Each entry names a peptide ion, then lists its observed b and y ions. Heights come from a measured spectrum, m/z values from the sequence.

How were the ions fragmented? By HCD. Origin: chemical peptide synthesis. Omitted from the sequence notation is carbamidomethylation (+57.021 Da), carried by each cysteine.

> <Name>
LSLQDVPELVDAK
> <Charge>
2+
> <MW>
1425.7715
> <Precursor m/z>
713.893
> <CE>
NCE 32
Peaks
147.11=30 (y1)
201.12=200 (b2)
218.15=120 (y2)
314.21=20 (b3)
333.18=170 (y3)
386.22=60 (y7++)
432.25=110 (y4)
442.27=30 (b4)
545.33=100 (y5)
557.29=80 (b5)
656.36=30 (b6)
674.37=30 (y6)
753.41=40 (b7)
771.42=1000 (y7)
870.49=180 (y8)
985.52=360 (y9)
1113.58=110 (y10)
1226.66=30 (y11)
1313.69=30 (y12)

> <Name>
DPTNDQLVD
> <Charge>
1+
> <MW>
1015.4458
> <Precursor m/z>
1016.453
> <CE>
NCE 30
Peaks
314.13=210 (b3)
428.18=480 (b4)
543.20=680 (b5)
671.26=830 (b6)
784.35=1000 (b7)
883.42=270 (b8)

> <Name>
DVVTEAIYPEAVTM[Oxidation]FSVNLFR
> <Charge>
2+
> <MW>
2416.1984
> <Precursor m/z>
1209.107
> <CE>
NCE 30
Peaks
175.12=70 (y1)
215.10=170 (b2)
314.17=170 (b3)
322.19=60 (y2)
415.22=180 (b4)
435.27=30 (y3)
544.26=130 (b5)
549.31=110 (y4)
615.30=870 (b6)
648.38=60 (y5)
728.38=330 (b7)
735.41=80 (y6)
763.89=30 (y13++)
845.42=100 (y14++)
882.48=80 (y7)
891.45=100 (b8)
1029.52=40 (y8)
1130.57=120 (y9)
1229.63=70 (y10)
1300.67=30 (y11)
1429.71=40 (y12)
1526.77=1000 (y13)
1689.83=350 (y14)
1802.91=60 (y15)

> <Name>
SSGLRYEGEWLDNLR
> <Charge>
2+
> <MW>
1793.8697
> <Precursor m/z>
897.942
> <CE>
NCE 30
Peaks
175.12=280 (y1)
232.09=30 (b3)
288.20=30 (y2)
402.25=1000 (y3)
501.28=130 (b5)
517.27=70 (y4)
630.36=60 (y5)
697.32=70 (b12++)
725.86=20 (y11++)
782.40=20 (y12++)
793.38=260 (b7)
810.91=120 (y13++)
816.44=280 (y6)
850.41=50 (b8)
979.45=310 (b9)
1002.50=400 (y8)
1131.54=130 (y9)
1165.53=90 (b10)
1278.61=130 (b11)
1294.61=250 (y10)
1393.64=690 (b12)
1507.68=60 (b13)
1620.77=80 (b14)